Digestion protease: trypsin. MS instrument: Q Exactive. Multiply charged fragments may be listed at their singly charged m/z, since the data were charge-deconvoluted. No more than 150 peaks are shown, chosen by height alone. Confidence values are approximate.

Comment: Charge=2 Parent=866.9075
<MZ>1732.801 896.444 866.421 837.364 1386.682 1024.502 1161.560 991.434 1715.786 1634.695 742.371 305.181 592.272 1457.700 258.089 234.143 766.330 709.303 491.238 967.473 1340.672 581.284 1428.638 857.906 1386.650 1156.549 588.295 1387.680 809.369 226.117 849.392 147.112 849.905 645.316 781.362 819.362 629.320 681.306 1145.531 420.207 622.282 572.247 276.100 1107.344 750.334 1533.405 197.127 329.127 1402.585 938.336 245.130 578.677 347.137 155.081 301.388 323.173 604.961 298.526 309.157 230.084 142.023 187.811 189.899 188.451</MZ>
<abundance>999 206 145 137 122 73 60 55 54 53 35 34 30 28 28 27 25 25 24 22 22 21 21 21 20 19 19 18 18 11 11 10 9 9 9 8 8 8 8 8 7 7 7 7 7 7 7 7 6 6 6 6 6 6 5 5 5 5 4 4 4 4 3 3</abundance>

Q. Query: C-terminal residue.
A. Residue: lysine (K).

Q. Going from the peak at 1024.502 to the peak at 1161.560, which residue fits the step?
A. A gap of 137.058 fits histidine (H), residue mass 137.059.

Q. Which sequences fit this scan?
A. ATCAPQHGAPGPGPADASK (confidence 0.99)

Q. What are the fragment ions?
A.
147.112,y1
155.081,b2-H2O
226.117,PQ internal
234.143,y2
258.089,b3-H2O
276.100,b3
305.181,y3
309.157,PGPG internal
329.127,b4-H2O
347.137,b4
420.207,y4
491.238,y5
572.247,b6
581.284,y13^2
588.295,y6
645.316,y7
681.306,a7
709.303,b7
742.371,y8
750.334,b17^2
766.330,b8
809.369,a9
819.362,b9-H2O
837.364,b9
857.906,prec-H2O^2
896.444,y10
967.473,y11
991.434,b11
1024.502,y12
1145.531,b13
1161.560,y13
1386.682,y15
1387.680,y15 iso1
1428.638,b16
1457.700,y16
1732.801,prec

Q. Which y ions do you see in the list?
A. y1, y2, y3, y4, y5, y6, y7, y8, y10, y11, y12, y13, y15 and y16.

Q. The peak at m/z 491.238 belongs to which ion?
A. The peak at m/z 491.238 belongs to y5, i.e. the last 5 residues (ADASK), charge 1+.

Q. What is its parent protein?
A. Filamin-A (FLNA, P21333), residues 2541 to 2559.

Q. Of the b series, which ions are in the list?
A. b3, b4, b6, b7, b8, b9, b11, b13, b16 and b17.